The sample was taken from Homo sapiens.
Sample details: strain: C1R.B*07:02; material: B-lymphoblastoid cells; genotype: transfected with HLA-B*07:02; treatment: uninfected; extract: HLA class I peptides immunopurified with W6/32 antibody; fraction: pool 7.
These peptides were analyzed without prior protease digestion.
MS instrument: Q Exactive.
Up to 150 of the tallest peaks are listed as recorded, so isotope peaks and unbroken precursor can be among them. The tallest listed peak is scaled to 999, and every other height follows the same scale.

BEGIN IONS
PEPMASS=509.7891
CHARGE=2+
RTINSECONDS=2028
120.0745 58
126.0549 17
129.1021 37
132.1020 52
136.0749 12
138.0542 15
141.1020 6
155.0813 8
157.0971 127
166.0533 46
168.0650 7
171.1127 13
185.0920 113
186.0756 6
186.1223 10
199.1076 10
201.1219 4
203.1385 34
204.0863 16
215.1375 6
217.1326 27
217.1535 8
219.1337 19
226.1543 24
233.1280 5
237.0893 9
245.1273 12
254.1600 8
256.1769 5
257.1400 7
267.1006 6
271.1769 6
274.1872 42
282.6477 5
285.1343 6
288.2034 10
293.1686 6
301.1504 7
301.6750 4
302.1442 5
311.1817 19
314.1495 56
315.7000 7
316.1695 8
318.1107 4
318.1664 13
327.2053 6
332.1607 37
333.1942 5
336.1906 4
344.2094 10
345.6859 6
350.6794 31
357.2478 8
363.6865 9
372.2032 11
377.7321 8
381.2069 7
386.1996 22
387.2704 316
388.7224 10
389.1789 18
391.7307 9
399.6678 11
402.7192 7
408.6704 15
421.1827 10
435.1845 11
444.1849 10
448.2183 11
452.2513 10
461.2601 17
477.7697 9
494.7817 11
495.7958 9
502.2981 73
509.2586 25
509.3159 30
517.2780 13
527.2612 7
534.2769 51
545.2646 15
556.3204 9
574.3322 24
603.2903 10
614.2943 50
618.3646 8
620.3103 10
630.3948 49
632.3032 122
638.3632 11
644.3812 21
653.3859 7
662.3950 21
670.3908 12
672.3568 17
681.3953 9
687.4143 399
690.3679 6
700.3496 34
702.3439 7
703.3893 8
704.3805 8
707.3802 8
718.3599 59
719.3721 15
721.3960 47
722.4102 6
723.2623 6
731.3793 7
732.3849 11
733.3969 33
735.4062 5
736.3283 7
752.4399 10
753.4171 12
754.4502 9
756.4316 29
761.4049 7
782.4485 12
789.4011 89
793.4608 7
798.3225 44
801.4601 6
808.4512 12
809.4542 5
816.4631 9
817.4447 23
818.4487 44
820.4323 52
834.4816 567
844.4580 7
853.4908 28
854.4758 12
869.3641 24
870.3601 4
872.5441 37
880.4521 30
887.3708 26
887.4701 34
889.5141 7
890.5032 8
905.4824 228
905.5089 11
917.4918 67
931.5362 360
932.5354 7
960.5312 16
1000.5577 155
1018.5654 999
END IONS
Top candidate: SPFGKDVRL (prob. 0.99)
PTMs: none
Calculated mass: 1017.5607 Da
Matched intensity: 60%
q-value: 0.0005
Precursor neutral mass: 1017.564 Da
Fragment ions: y1 = 132.1020, a2 = 157.0971, b2 = 185.0920, internal GK = 186.1223, internal PF-CO = 217.1326, internal PF = 245.1273, internal VR = 256.1769, y2-NH3 = 271.1769, y2 = 288.2034, internal GKD = 301.1504, b3-H2O = 314.1495, y5(2+) = 315.7000, b3 = 332.1607, internal FGK = 333.1942, y6(2+) = 344.2094, y3 = 387.2704, b4 = 389.1789, internal FGKD = 448.2183, y4 = 502.2981, b5 = 517.2780, b6-H2O = 614.2943, y5 = 630.3948, b6 = 632.3032, y6-NH3 = 670.3908, y6 = 687.4143, y7 = 834.4816, b8 = 887.4701, y8 = 931.5362, y8 13C = 932.5354, prec = 1018.5654